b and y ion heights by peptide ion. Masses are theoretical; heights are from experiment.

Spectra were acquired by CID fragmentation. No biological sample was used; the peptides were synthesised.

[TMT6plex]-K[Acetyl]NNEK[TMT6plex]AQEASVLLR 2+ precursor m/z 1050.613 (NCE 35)
  (400.276,16) b1+
  (401.287,9) y3+
  (458.267,2) y8++
  (500.355,4) y4+
  (514.319,11) b2+
  (587.388,12) y5+
  (628.362,17) b3+
  (657.383,11) b7++
  (658.425,59) y6+
  (672.414,17) y10++
  (721.904,32) b8++
  (736.935,6) y11++
  (757.404,64) b4+
  (787.467,18) y7+
  (793.957,11) y12++
  (800.938,63) b10++
  (850.978,72) y13++
  (907.015,100) b12++
  (915.526,30) y8+
  (963.557,62) b13++
  (986.563,80) y9+
  (1114.662,36) b5+
  (1185.699,20) b6+
  (1313.758,20) b7+
  (1343.821,50) y10+
  (1442.800,46) b8+
  (1472.863,10) y11+
  (1513.838,15) b9+
  (1586.906,12) y12+
  (1600.870,6) b10+
  (1699.938,9) b11+
  (1700.949,34) y13+
  (1813.022,10) b12+
  (1926.106,34) b13+

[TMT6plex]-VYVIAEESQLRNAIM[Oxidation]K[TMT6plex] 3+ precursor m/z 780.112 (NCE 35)
  (591.370,1) b3+
  (704.454,1) b4+
  (759.430,100) b11++
  (904.534,1) b6+
  (1005.548,2) y15++
  (1090.660,1) y7+

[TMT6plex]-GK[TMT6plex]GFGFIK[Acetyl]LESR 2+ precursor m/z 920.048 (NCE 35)
  (262.151,12) y2+
  (287.192,3) b1+
  (391.194,7) y3+
  (394.237,2) y6++
  (504.278,11) y4+
  (526.818,22) b6++
  (569.816,10) y9++
  (583.360,15) b7++
  (598.327,4) y10++
  (644.450,26) b2+
  (668.413,100) b8++
  (674.383,21) y5+
  (701.471,28) b3+
  (724.955,48) b9++
  (776.956,25) y11++
  (787.467,20) y6+
  (789.476,71) b10++
  (832.992,56) b11++
  (848.539,25) b4+
  (905.561,18) b5+
  (934.536,5) y7+
  (991.557,26) y8+
  (1052.629,32) b6+
  (1138.625,19) y9+
  (1165.713,27) b7+
  (1195.647,39) y10+
  (1335.819,32) b8+
  (1448.903,16) b9+
  (1552.905,5) y11+
  (1577.946,58) b10+
  (1664.978,22) b11+

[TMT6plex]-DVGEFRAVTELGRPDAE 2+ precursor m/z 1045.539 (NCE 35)
  (345.197,3) b1+
  (431.177,1) y4+
  (444.266,1) b2+
  (501.287,1) b3+
  (587.278,2) y5+
  (602.830,3) b9++
  (630.330,7) b4+
  (644.300,2) y6+
  (657.344,2) y12++
  (667.351,1) b10++
  (730.878,11) y13++
  (752.404,2) b12++
  (757.384,10) y7+
  (777.398,1) b5+
  (795.400,1) y14++
  (823.910,2) y15++
  (830.454,10) b13++
  (873.444,64) y16++
  (878.981,4) b14++
  (886.427,2) y8+
  (933.499,3) b6+
  (936.494,100) b15++
  (972.013,15) b16++
  (987.474,4) y9+
  (1004.536,10) b7+
  (1086.543,3) y10+
  (1103.605,2) b8+
  (1157.580,5) y11+
  (1333.695,7) b10+
  (1460.749,3) y13+
  (1503.800,1) b12+
  (1745.882,1) y16+

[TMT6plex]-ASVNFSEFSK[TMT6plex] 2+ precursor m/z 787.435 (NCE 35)
  (301.207,31) b1+
  (376.276,29) y1+
  (388.239,43) b2+
  (463.308,41) y2+
  (487.308,33) b3+
  (601.351,59) b4+
  (610.376,77) y3+
  (739.419,28) y4+
  (748.419,54) b5+
  (826.451,79) y5+
  (835.451,27) b6+
  (964.494,70) b7+
  (973.519,54) y6+
  (1087.562,100) y7+
  (1111.562,36) b8+
  (1186.631,37) y8+
  (1198.594,26) b9+
  (1273.663,63) y9+

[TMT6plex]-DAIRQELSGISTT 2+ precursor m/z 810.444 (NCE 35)
  (345.197,28) b1+
  (416.234,12) b2+
  (471.764,19) b6++
  (528.306,12) b7++
  (529.318,16) b3+
  (546.288,2) y10++
  (565.283,2) y6+
  (571.822,9) b8++
  (600.333,79) b9++
  (602.830,1) y11++
  (638.349,3) y12++
  (656.875,100) b10++
  (678.367,10) y7+
  (685.419,18) b4+
  (700.391,65) b11++
  (750.915,53) b12++
  (813.478,2) b5+
  (935.468,2) y9+
  (942.521,17) b6+
  (1055.605,17) b7+
  (1091.569,14) y10+
  (1142.637,8) b8+
  (1199.658,17) b9+
  (1204.653,6) y11+
  (1275.690,29) y12+
  (1312.742,18) b10+
  (1399.774,5) b11+

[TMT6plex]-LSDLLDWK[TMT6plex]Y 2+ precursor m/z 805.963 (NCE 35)
  (343.254,8) b1+
  (430.286,4) b2+
  (539.339,8) y2+
  (545.313,51) b3+
  (658.397,14) b4+
  (715.426,46) b8++
  (725.418,100) y3+
  (771.481,15) b5+
  (840.445,15) y4+
  (886.508,99) b6+
  (953.529,9) y5+
  (1066.613,42) y6+
  (1072.588,5) b7+
  (1181.640,5) y7+
  (1268.672,17) y8+

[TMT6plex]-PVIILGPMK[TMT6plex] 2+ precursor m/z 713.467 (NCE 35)
  (376.276,13) y1+
  (426.291,35) b2+
  (507.316,2) y2+
  (539.375,55) b3+
  (604.369,41) y3+
  (652.460,62) b4+
  (661.390,100) y4+
  (765.544,60) b5+
  (774.474,57) y5+
  (822.565,32) b6+
  (887.559,43) y6+
  (1000.643,23) y7+
  (1050.658,4) b8+
  (1099.711,4) y8+